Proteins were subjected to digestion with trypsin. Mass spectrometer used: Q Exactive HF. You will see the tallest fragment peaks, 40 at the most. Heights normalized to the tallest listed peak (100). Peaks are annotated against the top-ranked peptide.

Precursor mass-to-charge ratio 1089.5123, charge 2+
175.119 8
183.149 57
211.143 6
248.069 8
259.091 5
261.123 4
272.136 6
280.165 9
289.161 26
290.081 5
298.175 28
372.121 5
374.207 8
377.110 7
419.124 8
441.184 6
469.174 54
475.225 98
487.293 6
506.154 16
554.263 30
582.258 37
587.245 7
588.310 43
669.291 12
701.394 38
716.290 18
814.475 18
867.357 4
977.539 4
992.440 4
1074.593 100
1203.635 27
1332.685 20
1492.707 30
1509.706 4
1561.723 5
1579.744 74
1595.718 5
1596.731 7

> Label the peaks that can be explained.
175.12	y1 +R
289.16	y2 +N
475.23	y4 +GE
588.31	y5 +I
701.39	y6 +L
814.48	y7 +L
977.54	y8 +Y
1074.59	y9 +P
1203.64	y10 +E
1332.69	y11 +E
1492.71	y12 +C(+57.02)
1579.74	y13 +S
272.14	y2-NH3
1561.72	y13-H2O
183.15	internal PI-CO
211.14	internal PI
248.07	internal SC(+57.02)
259.09	internal EE
261.12	internal PY
280.17	internal PIS-H2O
290.08	internal C(+57.02)E
298.18	internal PIS
374.21	internal PYL
377.11	internal SC(+57.02)E
419.12	internal C(+57.02)EE
487.29	internal PYLL
506.15	internal SC(+57.02)EE
587.25	internal PISC(+57.02)E
716.29	internal PISC(+57.02)EE

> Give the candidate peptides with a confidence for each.
C(+57.02)IDPISC(+57.02)EEPYLLIGENR
Confidence in the match: 99%

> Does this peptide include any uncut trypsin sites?
Zero missed sites.